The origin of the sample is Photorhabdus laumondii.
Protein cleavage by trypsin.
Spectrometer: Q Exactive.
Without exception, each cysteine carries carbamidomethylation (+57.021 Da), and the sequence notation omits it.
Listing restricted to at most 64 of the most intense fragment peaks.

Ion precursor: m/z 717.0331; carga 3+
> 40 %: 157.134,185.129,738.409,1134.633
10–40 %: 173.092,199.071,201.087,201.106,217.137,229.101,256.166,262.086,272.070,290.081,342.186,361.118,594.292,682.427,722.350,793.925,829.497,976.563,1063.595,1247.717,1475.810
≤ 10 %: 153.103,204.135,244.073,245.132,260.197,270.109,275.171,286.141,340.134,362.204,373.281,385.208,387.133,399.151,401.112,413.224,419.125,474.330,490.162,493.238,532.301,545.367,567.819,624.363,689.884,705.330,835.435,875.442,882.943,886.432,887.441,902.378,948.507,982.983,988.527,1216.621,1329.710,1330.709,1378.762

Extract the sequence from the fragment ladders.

The neutral mass calculated from the precursor m/z 717.0331 and charge 3+ is 2148.077 Da.

Reading from the C-terminal end, the y series starts at water plus a proton (19.018):
y2 260.197: +241.179 = perhaps K + L/I (order unknown)
y3 373.281: +113.084 = L/I
y4 474.330: +101.049 = T
y5 545.367: +71.037 = A
y6 682.427: +137.060 = H
y7 829.497: +147.070 = F
y8 976.563: +147.066 = F
y9 1063.595: +87.032 = S
y10 1134.633: +71.038 = A
y11 1247.717: +113.084 = L/I
y12 1378.762: +131.045 = M
y13 1475.810: +97.048 = P
Taking the last y ion from MH+ leaves 673.27 = an unresolved gap

b series, read from the N-terminus, starting from a proton (1.007):
b2 185.129: +184.122 = perhaps A + L/I (order unknown)
b3 256.166: +71.037 = A
b4 385.208: +129.042 = E
b ion 902.378: +517.170 = an unresolved gap

b 385.208 plus y 1475.810 differs from the neutral mass plus two protons by 289.07 = perhaps C(+57.02) + E (order unknown)

Combined: {184.122}AE{289.07}PMLASFFHATL{241.179}. These steps give only the mass of each gap. L = Leu or Ile.

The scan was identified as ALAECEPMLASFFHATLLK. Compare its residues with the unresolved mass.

184.122 Da is AL, whose residues add up to 184.121.
289.07 Da is C[Carbamidomethyl]E, whose residues add up to 289.073.
241.179 Da is LK, whose residues add up to 241.179.
Whole peptide: calculated 2148.075 Da, measured 2148.077.

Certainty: almost certain
Peaks accounted for: y2 260.197 | y3 373.281 | y4 474.330 | y5 545.367 | y6 682.427 | y7 829.497 | y8 976.563 | y9 1063.595 | y9++ 532.301 | y10 1134.633 | y10++ 567.819 | y11 1247.717 | y11++ 624.363 | y12 1378.762 | y12++ 689.884 | y13 1475.810 | y13++ 738.409 | y15++ 882.943 | y17++ 982.983 | b2 185.129 | b3 256.166 | b4 385.208 | b8 902.378 | y14-H2O++ 793.925 | a2 157.134 | AT internal 173.092 | AE internal 201.087 | PM-CO internal 201.106 | PM internal 229.101 | EC-CO internal 262.086 | EC-H2O internal 272.070 | EC internal 290.081 | PML internal 342.186 | AEC internal 361.118 | CEP internal 387.133 | ECE-H2O internal 401.112 | PMLA internal 413.224 | ECE internal 419.125 | AECE internal 490.162
Another precursor seems to contribute: MILDQGIDPSELLQTMSAGK [z=3] - y2 204.135 | b2 245.132 | y3 275.171 | y4 362.204 | y5 493.238 | y6 594.292 | y7 722.350 | y8 835.435 | b8 886.432